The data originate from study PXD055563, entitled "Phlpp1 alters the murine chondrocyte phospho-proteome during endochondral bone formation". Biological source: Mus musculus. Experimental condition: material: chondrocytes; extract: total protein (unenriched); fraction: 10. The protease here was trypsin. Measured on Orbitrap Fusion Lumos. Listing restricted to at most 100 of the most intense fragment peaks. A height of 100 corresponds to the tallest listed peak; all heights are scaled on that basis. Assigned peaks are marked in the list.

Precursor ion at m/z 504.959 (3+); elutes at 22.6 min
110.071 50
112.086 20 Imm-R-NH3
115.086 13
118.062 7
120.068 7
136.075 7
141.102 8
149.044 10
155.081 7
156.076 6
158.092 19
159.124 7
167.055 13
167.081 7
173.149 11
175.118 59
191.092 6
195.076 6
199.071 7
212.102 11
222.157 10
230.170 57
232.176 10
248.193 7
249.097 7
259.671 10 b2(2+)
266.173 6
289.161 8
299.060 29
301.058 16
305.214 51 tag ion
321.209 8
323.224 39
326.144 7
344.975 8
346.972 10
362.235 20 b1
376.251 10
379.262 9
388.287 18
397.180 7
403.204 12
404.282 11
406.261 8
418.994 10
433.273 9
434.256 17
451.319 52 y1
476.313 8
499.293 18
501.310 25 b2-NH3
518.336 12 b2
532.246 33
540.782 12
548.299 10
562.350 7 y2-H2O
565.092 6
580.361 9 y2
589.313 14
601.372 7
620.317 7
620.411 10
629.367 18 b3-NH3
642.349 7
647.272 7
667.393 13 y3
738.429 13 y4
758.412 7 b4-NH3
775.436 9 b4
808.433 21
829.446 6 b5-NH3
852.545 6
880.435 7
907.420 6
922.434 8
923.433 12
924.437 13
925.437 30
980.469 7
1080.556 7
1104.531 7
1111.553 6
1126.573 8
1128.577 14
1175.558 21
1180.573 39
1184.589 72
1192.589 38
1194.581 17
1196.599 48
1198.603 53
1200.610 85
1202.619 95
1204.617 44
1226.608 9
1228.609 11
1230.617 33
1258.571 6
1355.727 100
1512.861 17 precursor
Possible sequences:
#1 (+304.21)-GRQEASEK(+304.21) - 90%
Protein's organism: Mus musculus | Neutral mass: 1511.855 Da